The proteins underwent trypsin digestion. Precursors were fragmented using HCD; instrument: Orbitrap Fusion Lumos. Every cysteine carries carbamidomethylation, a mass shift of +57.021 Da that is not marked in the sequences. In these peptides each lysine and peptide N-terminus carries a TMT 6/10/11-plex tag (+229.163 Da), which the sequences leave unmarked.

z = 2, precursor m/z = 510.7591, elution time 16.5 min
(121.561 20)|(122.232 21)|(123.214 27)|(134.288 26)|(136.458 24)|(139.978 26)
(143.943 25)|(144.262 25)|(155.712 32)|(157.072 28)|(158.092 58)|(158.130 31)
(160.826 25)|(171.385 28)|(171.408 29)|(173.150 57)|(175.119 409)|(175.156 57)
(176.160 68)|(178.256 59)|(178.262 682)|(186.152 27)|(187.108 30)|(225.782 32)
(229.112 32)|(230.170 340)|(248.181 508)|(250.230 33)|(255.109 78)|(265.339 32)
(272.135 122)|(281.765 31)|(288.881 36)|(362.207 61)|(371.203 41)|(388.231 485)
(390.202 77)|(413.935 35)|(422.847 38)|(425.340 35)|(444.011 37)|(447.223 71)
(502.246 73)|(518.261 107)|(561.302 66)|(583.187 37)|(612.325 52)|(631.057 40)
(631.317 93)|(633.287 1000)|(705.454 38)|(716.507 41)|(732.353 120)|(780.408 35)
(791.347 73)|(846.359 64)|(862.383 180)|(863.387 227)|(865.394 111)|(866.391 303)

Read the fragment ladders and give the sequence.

The precursor is at m/z 510.7591, its charge is 2+, and its neutral mass is 1019.504 Da.

y series, C-terminal residue first, counted from water plus a proton (19.018):
y1 175.119: +156.101 = R
y3 388.231: +213.112 = a gap that may be G + R, or N + V (this step gives no order)
y? 631.317: +243.086 = a gap that may be D + Q, or E + N, or G + W (this step gives no order)
Delta (MH+ - last y): 389.19 = C(+57.02) with the terminal +229.16

The b series goes from the N-terminus, and its starting value is a proton (1.007):
b1 390.202: +389.195 = C(+57.02) with the terminal +229.16
b2 447.223: +57.021 = G
b3 518.261: +71.038 = A
b4 633.287: +115.026 = D
b5 732.353: +99.066 = V
From the last b ion to the whole peptide (MH+ - H2O): 270.15 = a gap that may be N + R (this step gives no order)

Given the precursor mass, the b ion at 732.353 and the y ion at 175.119 break bonds that are 114.05 apart: N

CGADVNR is the matched peptide, and its calculated mass is 1019.502 Da.

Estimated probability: 99%
Fragment ions: y1-NH3 at 158.092 | y1 at 175.119 | whole tag at 230.170 | y2-NH3 at 272.135 | a1 at 362.207 | y3-NH3 at 371.203 | y3 at 388.231 | b1 at 390.202 | b2 at 447.223 | p-NH3++ at 502.246 | b3 at 518.261 | y6 at 631.317 | b4 at 633.287 | b5 at 732.353